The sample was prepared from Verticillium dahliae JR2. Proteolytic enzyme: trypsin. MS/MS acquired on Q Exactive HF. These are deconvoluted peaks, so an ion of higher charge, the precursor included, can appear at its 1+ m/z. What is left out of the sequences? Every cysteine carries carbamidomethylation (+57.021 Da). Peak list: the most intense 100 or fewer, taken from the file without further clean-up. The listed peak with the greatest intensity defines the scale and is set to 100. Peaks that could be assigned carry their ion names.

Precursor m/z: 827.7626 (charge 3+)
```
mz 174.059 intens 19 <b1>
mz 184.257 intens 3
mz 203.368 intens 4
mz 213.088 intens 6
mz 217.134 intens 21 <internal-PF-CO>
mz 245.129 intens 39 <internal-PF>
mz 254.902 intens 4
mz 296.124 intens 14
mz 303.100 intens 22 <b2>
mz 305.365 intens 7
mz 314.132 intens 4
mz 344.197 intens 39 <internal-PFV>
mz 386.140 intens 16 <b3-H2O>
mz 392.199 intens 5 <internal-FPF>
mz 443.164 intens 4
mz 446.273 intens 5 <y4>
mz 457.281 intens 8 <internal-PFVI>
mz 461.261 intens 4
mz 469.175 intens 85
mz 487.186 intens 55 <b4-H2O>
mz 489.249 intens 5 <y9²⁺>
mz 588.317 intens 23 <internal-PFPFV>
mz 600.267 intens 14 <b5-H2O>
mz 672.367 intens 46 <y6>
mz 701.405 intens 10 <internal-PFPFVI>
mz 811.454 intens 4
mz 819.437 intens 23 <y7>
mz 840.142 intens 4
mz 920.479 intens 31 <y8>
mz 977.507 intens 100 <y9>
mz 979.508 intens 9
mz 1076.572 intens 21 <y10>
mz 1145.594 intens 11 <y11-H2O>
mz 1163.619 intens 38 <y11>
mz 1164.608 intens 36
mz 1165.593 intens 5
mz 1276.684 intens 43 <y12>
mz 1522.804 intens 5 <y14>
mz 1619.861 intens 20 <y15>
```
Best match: (+42.01)-METTLPFPFVISVGTFPEGLTR
How sure: secure
Competing matches: nothing close
Modifications: acetylation on the N-terminus
Formula: C116H177N25O33S
Monoisotopic mass: 2480.2661 Da
Bonds covered: 12 of 21
From protein: Histidine biosynthesis trifunctional protein (BJF96_g810, A0A2J8CGL9)
Location: 1-22
Protein's organism: Verticillium dahliae
Precursor neutral mass: 2480.266 Da
Order taken from the database: T3-F7, F9-V10, P17-E18, G19-R22